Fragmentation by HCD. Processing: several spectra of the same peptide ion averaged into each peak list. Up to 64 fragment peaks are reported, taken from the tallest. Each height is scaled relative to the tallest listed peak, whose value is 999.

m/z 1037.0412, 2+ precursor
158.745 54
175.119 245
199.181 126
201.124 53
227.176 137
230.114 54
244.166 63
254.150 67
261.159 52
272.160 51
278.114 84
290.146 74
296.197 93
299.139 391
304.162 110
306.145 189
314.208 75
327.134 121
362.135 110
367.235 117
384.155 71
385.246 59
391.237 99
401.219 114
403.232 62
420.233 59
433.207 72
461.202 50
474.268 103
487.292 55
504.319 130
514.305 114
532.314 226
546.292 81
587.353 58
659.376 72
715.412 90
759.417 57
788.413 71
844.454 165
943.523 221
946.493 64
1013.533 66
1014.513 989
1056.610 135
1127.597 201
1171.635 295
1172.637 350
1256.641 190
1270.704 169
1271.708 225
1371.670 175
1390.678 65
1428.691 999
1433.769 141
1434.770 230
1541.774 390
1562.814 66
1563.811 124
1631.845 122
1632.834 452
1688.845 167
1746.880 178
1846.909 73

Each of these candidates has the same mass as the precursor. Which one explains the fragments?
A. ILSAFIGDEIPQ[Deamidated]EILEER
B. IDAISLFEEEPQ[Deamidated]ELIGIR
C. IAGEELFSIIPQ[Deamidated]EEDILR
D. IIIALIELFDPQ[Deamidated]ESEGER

A, namely ILSAFIGDEIPQ[Deamidated]EILEER.

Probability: 0.99
Ion assignments:
mz,ion
175.119,y1
304.162,y2
433.207,y3
546.292,y4
659.376,y5
788.413,y6
1014.513,y8
1127.597,y9
1256.641,y10
1371.670,y11
1428.691,y12
1541.774,y13
1688.845,y14
1846.909,y16
227.176,b2
314.208,b3
385.246,b4
532.314,b5
946.493,b9
296.197,b3-H2O
367.235,b4-H2O
514.305,b5-H2O
199.181,a2
504.319,a5
201.124,internal LS
254.150,internal LSA-H2O
261.159,internal FI
272.160,internal LSA
306.145,internal SAF